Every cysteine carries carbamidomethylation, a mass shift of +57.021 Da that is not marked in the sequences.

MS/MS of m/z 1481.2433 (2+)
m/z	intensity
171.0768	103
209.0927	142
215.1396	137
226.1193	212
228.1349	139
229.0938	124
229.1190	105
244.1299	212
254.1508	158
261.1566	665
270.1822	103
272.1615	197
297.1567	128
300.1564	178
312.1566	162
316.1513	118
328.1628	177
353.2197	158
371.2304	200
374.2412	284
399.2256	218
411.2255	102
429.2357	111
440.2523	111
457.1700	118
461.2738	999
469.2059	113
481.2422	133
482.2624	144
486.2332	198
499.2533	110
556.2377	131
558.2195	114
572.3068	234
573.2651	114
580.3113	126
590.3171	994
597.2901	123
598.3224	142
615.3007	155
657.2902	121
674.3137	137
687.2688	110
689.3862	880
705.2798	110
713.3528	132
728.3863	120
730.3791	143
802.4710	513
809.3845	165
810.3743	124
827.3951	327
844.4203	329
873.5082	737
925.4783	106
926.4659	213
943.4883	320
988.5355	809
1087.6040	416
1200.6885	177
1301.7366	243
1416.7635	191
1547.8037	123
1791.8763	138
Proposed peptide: VGLTSSANNVNLDEMDTLVDALVESLNK 99%
Modified residues: none | Precursor mass error: +2.4 ppm | Intensity explained: 78% | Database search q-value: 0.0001 | Protein match: Metallo-beta-lactamase domain protein (HMPREF0397_1186, D5RDA1) | Protein's organism: Fusobacterium nucleatum | Observed mass: 2960.472 Da | Order taken from the database: V1-L3, S5-N8, N11-L12, D13-E14, N27-K28
Assigned peaks: 261.1566 y2, 374.2412 y3, 461.2738 y4, 590.3171 y5, 689.3862 y6, 802.4710 y7, 873.5082 y8, 988.5355 y9, 1087.6040 y10, 1200.6885 y11, 1301.7366 y12, 1416.7635 y13, 1547.8037 y14, 1791.8763 y16, 270.1822 b3, 371.2304 b4, 730.3791 b8, 844.4203 b9, 943.4883 b10, 244.1299 y2-NH3, 572.3068 y5-H2O, 353.2197 b4-H2O, 440.2523 b5-H2O, 598.3224 b7-H2O, 713.3528 b8-NH3, 827.3951 b9-NH3, 925.4783 b10-H2O, 926.4659 b10-NH3, 215.1396 LT internal, 228.1349 NL internal, 229.0938 NN internal, 229.1190 LD internal, 254.1508 GLT-H2O internal, 272.1615 GLT internal, 300.1564 DAL internal, 316.1513 VES internal, 328.1628 NNV internal, 399.2256 LVDA internal, 429.2357 DTLV internal

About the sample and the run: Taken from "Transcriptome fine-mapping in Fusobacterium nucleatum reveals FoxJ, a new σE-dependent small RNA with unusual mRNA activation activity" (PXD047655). The sample was taken from Fusobacterium nucleatum subsp. nucleatum ATCC 23726. Experimental condition: strain: ATCC 23726; material: cells; genome: NZ_CP028109.1. Digestion was done with trypsin. Spectra from Orbitrap Fusion, fragmentation method HCD.